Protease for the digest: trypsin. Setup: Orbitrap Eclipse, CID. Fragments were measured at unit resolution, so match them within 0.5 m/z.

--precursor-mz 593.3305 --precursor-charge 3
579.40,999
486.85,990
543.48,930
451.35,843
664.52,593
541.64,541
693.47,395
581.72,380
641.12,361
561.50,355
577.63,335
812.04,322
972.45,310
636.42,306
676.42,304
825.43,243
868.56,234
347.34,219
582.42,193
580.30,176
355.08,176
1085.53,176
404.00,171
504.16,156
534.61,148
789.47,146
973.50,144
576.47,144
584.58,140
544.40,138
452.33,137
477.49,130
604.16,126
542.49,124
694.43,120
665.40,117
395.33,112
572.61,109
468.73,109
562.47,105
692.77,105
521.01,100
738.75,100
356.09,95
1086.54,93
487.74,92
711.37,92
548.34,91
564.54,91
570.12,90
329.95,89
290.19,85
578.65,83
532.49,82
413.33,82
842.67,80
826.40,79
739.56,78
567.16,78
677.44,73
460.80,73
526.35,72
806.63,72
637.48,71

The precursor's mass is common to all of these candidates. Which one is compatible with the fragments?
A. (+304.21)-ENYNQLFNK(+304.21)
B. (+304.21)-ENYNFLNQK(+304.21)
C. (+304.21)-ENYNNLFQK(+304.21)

(+304.21)-ENYNFLNQK(+304.21), choice B. Compare the matched b and y ions: 7 for A, 14 for B and 8 for C.

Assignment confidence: 99%
Marked peaks: 451.35 (y1) | 579.40 (y2) | 290.19 (y2++) | 693.47 (y3) | 806.63 (y4) | 404.00 (y4++) | 477.49 (y5++) | 548.34 (b2) | 711.37 (b3) | 825.43 (b4) | 413.33 (b4++) | 972.45 (b5) | 486.85 (b5++) | 1085.53 (b6) | 543.48 (b6++) | 664.52 (b8++) | 676.42 (y3-NH3) | 789.47 (y4-NH3) | 534.61 (y6++ or b6-H2O++) | 452.33 (y1 isotope) | 580.30 (y2 isotope) | 677.44 (y3-NH3 isotope) | 694.43 (y3 isotope) | 826.40 (b4 isotope) | 973.50 (b5 isotope) | 1086.54 (b6 isotope)